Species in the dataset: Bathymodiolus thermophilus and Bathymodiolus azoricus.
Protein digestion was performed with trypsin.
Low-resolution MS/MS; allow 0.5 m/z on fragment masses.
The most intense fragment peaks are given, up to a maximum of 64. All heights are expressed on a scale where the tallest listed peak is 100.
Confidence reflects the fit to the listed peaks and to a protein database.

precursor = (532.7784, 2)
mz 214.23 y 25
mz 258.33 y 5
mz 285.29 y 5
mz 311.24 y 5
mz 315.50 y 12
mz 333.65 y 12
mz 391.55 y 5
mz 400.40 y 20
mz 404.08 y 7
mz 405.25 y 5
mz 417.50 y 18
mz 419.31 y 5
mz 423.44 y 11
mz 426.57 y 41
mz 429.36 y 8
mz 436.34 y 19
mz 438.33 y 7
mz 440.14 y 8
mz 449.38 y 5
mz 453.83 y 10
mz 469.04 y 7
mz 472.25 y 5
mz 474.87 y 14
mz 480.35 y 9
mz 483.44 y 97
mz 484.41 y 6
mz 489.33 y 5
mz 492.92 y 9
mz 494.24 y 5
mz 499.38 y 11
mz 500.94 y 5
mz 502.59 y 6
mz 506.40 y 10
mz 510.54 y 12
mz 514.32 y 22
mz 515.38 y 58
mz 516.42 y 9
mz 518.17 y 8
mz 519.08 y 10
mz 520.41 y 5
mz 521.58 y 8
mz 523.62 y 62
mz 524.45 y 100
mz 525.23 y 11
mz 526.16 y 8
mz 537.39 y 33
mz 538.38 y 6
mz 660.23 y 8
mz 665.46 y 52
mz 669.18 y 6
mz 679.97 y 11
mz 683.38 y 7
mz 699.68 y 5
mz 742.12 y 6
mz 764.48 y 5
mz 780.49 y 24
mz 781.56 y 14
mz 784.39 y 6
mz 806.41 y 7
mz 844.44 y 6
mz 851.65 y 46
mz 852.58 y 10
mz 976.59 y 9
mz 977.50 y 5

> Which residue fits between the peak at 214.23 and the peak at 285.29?
The gap amounts to 71.06; the matching residue is alanine (A) at residue mass 71.04.

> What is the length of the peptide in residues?
9 residues.

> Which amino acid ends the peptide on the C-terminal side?
Arginine, written R.

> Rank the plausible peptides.
VNADKTFNR (0.99)

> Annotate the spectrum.
214.23 [b2] | 285.29 [b3] | 315.50 [b6^2+] | 400.40 [b4] | 417.50 [y7-18^2+] | 419.31 [y3-17] | 426.57 [y7^2+] | 436.34 [y3] | 483.44 [y8^2+] | 520.41 [y4-17] | 523.62 [precursor-18^2+] | 537.39 [y4] | 538.38 [y4 M+1] | 665.46 [y5] | 780.49 [y6] | 781.56 [y6 M+1] | 851.65 [y7] | 852.58 [y7 M+1]

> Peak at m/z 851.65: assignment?
It is y7 at m/z 851.65: the last 7 residues (ADKTFNR), charge 1+.

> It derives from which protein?
AprA (aprA, A8JZM3, Bathymodiolus thermophilus), residues 157 to 165; it is shared, with other genes numbering 1.

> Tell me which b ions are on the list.
b2, b3, b4 and b6.

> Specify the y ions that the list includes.
y3, y4, y5, y6, y7 and y8.